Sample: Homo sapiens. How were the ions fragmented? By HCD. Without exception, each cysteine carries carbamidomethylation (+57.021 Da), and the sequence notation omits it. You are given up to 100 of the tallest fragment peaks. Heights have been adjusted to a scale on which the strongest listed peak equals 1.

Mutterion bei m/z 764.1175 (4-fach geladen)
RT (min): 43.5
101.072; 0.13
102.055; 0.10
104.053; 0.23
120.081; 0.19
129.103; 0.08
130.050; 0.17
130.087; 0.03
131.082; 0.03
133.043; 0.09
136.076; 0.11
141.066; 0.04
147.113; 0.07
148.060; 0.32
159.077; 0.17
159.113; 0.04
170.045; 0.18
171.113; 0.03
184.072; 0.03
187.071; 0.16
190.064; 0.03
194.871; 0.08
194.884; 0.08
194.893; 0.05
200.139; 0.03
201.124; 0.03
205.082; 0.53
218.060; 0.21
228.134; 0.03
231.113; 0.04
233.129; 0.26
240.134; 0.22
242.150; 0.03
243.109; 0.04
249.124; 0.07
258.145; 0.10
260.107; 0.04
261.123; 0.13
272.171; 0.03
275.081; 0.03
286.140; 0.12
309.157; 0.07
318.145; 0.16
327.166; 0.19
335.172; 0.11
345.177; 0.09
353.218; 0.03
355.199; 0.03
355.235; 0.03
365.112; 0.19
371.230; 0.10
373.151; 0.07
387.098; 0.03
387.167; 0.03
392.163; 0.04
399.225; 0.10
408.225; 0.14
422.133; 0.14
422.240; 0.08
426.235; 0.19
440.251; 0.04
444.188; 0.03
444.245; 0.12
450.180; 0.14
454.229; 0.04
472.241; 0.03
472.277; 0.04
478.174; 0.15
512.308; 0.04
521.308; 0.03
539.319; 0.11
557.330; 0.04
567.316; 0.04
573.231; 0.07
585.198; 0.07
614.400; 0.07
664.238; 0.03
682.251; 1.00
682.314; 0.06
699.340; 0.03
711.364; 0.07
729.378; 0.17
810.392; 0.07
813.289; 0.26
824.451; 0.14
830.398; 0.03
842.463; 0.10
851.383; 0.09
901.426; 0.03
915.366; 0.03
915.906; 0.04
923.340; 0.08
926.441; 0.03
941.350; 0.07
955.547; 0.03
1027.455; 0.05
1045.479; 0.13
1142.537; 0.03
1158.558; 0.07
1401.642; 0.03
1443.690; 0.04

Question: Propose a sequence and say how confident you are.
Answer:
* ASVSVLGDILGSAMQNTQNLLQMPYGCGE (near certain, 99%)

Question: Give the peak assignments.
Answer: 148.06 -> y1; 205.08 -> y2; 365.11 -> y3; 422.13 -> y4; 585.20 -> y5; 682.25 -> y6; 813.29 -> y7; 941.35 -> y8; 159.08 -> b2; 258.15 -> b3; 345.18 -> b4; 444.25 -> b5; 557.33 -> b6; 729.38 -> b8; 842.46 -> b9; 955.55 -> b10; 130.05 -> y1-H2O; 187.07 -> y2-H2O; 664.24 -> y6-H2O; 923.34 -> y8-H2O; 141.07 -> b2-H2O; 240.13 -> b3-H2O; 327.17 -> b4-H2O; 426.24 -> b5-H2O; 539.32 -> b6-H2O; 711.36 -> b8-H2O; 824.45 -> b9-H2O; 131.08 -> a2; 171.11 -> internal LG; 190.06 -> internal GC-CO; 200.14 -> internal NL-CO; 218.06 -> internal GC; 228.13 -> internal NL; 233.13 -> internal PY-CO; 242.15 -> internal LQ; 243.11 -> internal QN; 260.11 -> internal MQ; 261.12 -> internal PY; 275.08 -> internal GCG; 286.14 -> internal LGD; 318.15 -> internal PYG; 355.24 -> internal LLQ; 371.23 -> internal ILGS; 392.16 -> internal MPY; 399.23 -> internal LGDI; 478.17 -> internal PYGC; 101.07 -> imm(Q); 102.06 -> imm(E); 104.05 -> imm(M); 133.04 -> imm(C(cam)); 136.08 -> imm(Y)

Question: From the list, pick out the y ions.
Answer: y1, y2, y3, y4, y5, y6, y7 and y8.